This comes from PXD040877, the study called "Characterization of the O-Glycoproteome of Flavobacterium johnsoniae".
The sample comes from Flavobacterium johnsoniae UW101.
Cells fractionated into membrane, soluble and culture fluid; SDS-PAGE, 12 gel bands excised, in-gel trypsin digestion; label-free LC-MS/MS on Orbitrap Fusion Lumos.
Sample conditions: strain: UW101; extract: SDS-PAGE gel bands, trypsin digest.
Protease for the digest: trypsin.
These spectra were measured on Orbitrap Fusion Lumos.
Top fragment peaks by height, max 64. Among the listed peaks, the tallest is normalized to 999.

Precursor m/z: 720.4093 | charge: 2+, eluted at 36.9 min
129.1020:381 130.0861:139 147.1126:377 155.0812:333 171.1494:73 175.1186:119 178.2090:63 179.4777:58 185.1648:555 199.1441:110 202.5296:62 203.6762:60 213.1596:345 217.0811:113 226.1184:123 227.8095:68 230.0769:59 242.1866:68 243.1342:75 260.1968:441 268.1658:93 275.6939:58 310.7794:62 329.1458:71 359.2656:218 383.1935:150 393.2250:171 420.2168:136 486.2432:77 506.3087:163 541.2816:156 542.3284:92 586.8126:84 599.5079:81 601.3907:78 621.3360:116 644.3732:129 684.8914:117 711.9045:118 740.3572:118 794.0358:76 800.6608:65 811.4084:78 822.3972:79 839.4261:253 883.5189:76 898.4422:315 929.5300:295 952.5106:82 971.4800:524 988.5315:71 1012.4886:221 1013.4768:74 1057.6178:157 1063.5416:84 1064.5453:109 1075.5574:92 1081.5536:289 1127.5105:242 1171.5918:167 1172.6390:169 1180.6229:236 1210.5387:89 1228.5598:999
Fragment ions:
260.1968	y2
129.1020	y1-H2O
147.1126	y1
155.0812	b2
929.5300	y8
1081.5536	b10
839.4261	b8
1180.6229	b11
359.2656	y3
1057.6178	y9
541.2816	b10^2
383.1935	b4
130.0861	y1-NH3
420.2168	b8^2
740.3572	b7
1064.5453	b10-H2O 13C
268.1658	b3
1063.5416	b10-H2O
952.5106	b9
822.3972	b8-NH3
601.3907	y5
329.1458	internal NDV
242.1866	y2-H2O
Call: [+26.0157]-AGLDKNDVLEVLK
Confidence: 55%
Could also be: n/a